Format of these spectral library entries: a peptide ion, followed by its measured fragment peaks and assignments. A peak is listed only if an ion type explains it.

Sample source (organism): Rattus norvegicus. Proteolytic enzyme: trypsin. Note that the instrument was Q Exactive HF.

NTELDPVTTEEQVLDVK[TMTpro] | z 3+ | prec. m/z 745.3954
451.320, 100 y1
665.416, 85 y3
778.500, 69 y4
550.389, 61 y2
216.098, 36 b2
573.252, 16 b5
877.569, 15 y5
345.141, 15 b3
769.373, 14 b7
327.130, 11 b3-H2O
188.103, 11 a2
231.098, 10 int(TE)
870.421, 10 b8
657.310, 8 int(PVTTEE)
1082.500, 8 b10-H2O
198.087, 8 b2-H2O
305.215, 7 tag ion
458.225, 7 b4
240.098, 7 int(EQ-H2O)
258.109, 7 int(EQ)
298.177, 7 int(PVT)
169.134, 7 int(PV-CO)
953.455, 7 b9-H2O
528.267, 7 int(PVTTE)
555.242, 6 b5-H2O
197.129, 6 int(PV)
229.119, 6 int(LD)
241.082, 6 int(EE-H2O)
461.188, 6 int(TTEE)
1100.511, 5 b10
185.092, 5 int(DP-CO)
556.222, 5 b5-NH3
670.305, 5 b6
280.167, 5 int(PVT-H2O)
259.093, 5 int(EE)
213.087, 5 int(DP)
203.103, 5 int(TT)
853.396, 5 b8-NH3
971.470, 5 b9
387.151, 5 int(EEQ)
Estimated probability: 99%

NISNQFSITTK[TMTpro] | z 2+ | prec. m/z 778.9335
653.416, 100 y3
853.532, 66 y5
200.139, 46 a2
552.368, 44 y2
1000.601, 38 y6
451.320, 37 y1
766.500, 33 y4
228.134, 24 b2
330.141, 15 int(SNQ)
557.268, 10 b5
243.109, 10 int(NQ)
202.082, 8 int(SN)
297.156, 8 b3-H2O
540.242, 7 b5-NH3
315.167, 6 b3
1128.659, 6 y7
305.215, 6 tag ion
477.209, 6 int(SNQF)
1329.735, 5 y9
835.521, 5 y5-H2O
429.209, 5 b4
982.590, 5 y6-H2O
390.177, 4 int(NQF)
635.405, 4 y3-H2O
1111.633, 4 y7-NH3
120.081, 4 immonium F
687.309, 4 b6-NH3
704.336, 4 b6
411.199, 3 b4-H2O
1242.702, 3 y8
1110.649, 3 y7-H2O
211.108, 3 b2-NH3
276.134, 3 int(QF)
184.072, 2 int(SN-H2O)
312.131, 2 int(SNQ-H2O)
Estimated probability: 99%

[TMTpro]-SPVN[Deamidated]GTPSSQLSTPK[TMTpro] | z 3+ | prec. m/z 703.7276
548.373, 100 y2
861.464, 82 b6
588.368, 30 b3
736.453, 29 y4
760.416, 22 b5
451.320, 21 y1
392.247, 18 b1
843.454, 16 b6-H2O
649.422, 14 y3
400.183, 13 int(PSSQ)
833.469, 12 a6
185.092, 8 int(PS)
849.538, 8 y5
305.215, 7 tag ion
1114.571, 7 b9-H2O
1045.550, 6 b8
1027.539, 6 b8-H2O
1242.627, 5 b10-H2O
1260.640, 5 b10
216.098, 5 int(SQ)
560.373, 5 a3
1373.723, 4 b11
157.097, 4 int(PS-CO)
1132.580, 4 b9
940.507, 4 b7-H2O
631.410, 3 y3-H2O
513.267, 3 int(PSSQL)
718.443, 3 y4-H2O
167.082, 2 int(PS-H2O)
272.124, 2 int(VN[Deamidated]G)
Estimated probability: 95%

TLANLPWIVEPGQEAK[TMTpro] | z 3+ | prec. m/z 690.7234
522.357, 100 y2
451.320, 87 y1
933.533, 72 y6
651.400, 66 y3
284.140, 62 int(PW)
397.224, 43 int(LPW)
467.271, 38 y6++
187.144, 37 a2
283.140, 36 int(PGQ)
836.480, 35 y5
215.139, 22 b2
513.304, 21 b5
186.087, 20 int(AN)
916.507, 19 y6-NH3
256.145, 19 int(PW-CO)
412.183, 18 int(EPGQ)
796.436, 17 b7
625.335, 16 int(PWIVE)
400.220, 16 b4
761.449, 15 y4-H2O
299.169, 15 int(LAN)
633.390, 14 y3-H2O
155.082, 13 int(PG)
496.292, 13 int(PWIV)
909.518, 12 b8
819.453, 12 y5-NH3
779.460, 11 y4
762.437, 9 y4-NH3
779.411, 9 b7-NH3
286.176, 8 b3
1062.577, 8 y7
305.215, 7 tag ion
1044.564, 7 y7-H2O
159.092, 7 immonium W
485.309, 7 a5
1161.646, 6 y8
382.208, 6 b4-H2O
778.421, 6 b7-H2O
258.109, 6 int(QE)
315.130, 5 int(GQE)
495.293, 5 b5-H2O
610.358, 5 b6
Estimated probability: 99%